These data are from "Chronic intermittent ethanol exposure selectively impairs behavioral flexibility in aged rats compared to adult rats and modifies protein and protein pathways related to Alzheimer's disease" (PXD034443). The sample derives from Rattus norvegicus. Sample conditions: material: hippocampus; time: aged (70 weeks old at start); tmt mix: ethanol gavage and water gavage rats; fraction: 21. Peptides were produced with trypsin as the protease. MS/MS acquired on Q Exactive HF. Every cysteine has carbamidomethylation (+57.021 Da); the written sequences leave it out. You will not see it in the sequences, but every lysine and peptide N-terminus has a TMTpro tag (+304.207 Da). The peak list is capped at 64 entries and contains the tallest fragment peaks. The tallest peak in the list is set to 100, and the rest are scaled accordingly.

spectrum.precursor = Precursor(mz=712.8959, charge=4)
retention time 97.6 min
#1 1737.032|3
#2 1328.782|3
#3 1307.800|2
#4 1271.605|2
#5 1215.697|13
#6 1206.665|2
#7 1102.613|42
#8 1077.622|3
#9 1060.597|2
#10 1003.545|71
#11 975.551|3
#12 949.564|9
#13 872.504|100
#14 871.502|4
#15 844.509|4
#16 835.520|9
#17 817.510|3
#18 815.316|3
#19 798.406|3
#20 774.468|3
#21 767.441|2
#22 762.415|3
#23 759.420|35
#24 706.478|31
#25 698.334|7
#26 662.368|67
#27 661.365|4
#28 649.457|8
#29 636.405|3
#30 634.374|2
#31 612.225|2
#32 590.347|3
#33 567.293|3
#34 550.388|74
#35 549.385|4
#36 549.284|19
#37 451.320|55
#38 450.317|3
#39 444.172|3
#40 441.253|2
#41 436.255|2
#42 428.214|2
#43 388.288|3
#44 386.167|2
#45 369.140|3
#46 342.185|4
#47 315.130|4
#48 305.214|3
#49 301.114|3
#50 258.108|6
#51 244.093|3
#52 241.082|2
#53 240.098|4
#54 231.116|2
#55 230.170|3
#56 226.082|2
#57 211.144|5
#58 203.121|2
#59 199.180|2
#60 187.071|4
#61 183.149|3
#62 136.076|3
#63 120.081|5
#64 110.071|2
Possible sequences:
- EDIPLMVIIGEQEQNEGVVK (prob. 99%)
Modified residues: only the fixed ones
Calculated monoisotopic mass: 2847.5549 Da
Error: -0.1 ppm
Intensity explained: 88%
Bond coverage: 16 of 19
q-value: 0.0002
Order taken from the database: E1-D2, G10-Q12
Peaks accounted for: 183.149 [int(IP-CO)]; 187.071 [int(GE)]; 203.121 [int(MV-CO)]; 211.144 [int(IP)]; 226.082 [int(NE-H2O)]; 231.116 [int(MV)]; 240.098 [int(EQ-H2O)]; 244.093 [int(NE)]; 258.108 [int(EQ)]; 301.114 [int(NEG)]; 305.214 [cleaved tag]; 315.130 [int(GEQ)]; 342.185 [int(PLM)]; 386.167 [int(QEQ)]; 428.214 [int(IGEQ)]; 441.253 [int(PLMV)]; 444.172 [int(GEQE)]; 451.320 [y1]; 549.284 [b2]; 550.388 [y2]; 634.374 [a3]; 649.457 [y3]; 662.368 [b3]; 706.478 [y4]; 759.420 [b4]; 817.510 [y5-H2O]; 835.520 [y5]; 844.509 [a5]; 872.504 [b5]; 949.564 [y6]; 975.551 [a6]; 1003.545 [b6]; 1060.597 [y7-NH3]; 1077.622 [y7]; 1102.613 [b7]; 1206.665 [y8]; 1215.697 [b8]; 1328.782 [b9]